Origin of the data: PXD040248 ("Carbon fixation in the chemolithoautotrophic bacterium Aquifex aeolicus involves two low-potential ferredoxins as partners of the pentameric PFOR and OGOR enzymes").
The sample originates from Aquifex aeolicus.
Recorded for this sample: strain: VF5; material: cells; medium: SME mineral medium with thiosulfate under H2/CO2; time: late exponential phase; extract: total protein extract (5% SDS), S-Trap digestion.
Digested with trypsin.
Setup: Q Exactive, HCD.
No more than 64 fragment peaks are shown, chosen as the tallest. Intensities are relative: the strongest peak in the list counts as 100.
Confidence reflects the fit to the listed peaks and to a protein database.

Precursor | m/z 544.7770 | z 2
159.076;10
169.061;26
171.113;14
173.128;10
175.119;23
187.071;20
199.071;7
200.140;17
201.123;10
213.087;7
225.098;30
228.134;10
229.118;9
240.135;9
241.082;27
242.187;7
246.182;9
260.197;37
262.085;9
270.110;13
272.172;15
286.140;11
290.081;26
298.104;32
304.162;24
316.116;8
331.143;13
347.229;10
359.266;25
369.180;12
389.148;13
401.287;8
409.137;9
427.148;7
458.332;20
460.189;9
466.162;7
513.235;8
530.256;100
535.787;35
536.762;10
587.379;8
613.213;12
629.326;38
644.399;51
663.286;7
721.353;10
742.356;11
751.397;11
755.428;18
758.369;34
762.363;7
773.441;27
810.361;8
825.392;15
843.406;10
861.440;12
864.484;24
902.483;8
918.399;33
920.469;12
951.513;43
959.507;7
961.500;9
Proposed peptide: EGEEGEVVLK
Match confidence: 99%
Modified residues: none
Precursor error: -0.2 ppm
Share of listed intensity explained: 30%
Protein's organism: Aquifex aeolicus
Order taken from the database: L9-K10
Marked peaks:
159.076;10 a2+
169.061;26 b2-H2O+
171.113;14 unassigned
173.128;10 unassigned
175.119;23 unassigned
187.071;20 b2+
199.071;7 unassigned
200.140;17 unassigned
201.123;10 unassigned
213.087;7 unassigned
225.098;30 unassigned
228.134;10 unassigned
229.118;9 unassigned
240.135;9 unassigned
241.082;27 unassigned
242.187;7 y2-H2O+
246.182;9 unassigned
260.197;37 y2+
262.085;9 unassigned
270.110;13 unassigned
272.172;15 unassigned
286.140;11 internal-GEV
290.081;26 unassigned
298.104;32 b3-H2O+
304.162;24 unassigned
316.116;8 b3+
331.143;13 unassigned
347.229;10 unassigned
359.266;25 y3+
369.180;12 unassigned
389.148;13 unassigned
401.287;8 unassigned
409.137;9 unassigned
427.148;7 b4-H2O+
458.332;20 y4+
460.189;9 unassigned
466.162;7 unassigned
513.235;8 unassigned
530.256;100 unassigned
535.787;35 unassigned
536.762;10 unassigned
587.379;8 y5+
613.213;12 b6-H2O+
629.326;38 unassigned
644.399;51 y6+
663.286;7 unassigned
721.353;10 unassigned
742.356;11 unassigned
751.397;11 unassigned
755.428;18 y7-H2O+
758.369;34 unassigned
762.363;7 unassigned
773.441;27 y7+
810.361;8 unassigned
825.392;15 unassigned
843.406;10 unassigned
861.440;12 unassigned
864.484;24 unassigned
902.483;8 y8+
918.399;33 unassigned
920.469;12 unassigned
951.513;43 unassigned
959.507;7 y9+
961.500;9 unassigned
Apparently also in the isolation window: GLC[+57.0215]EVPEER, 2+, precursor 544.75. Ions: b2+ 171.113, y1+ 175.119, y2+ 304.162, b3+ 331.143, b4+ 460.189, y4+ 530.256, y5+ 629.326, y6+ 758.369, y7+ 918.399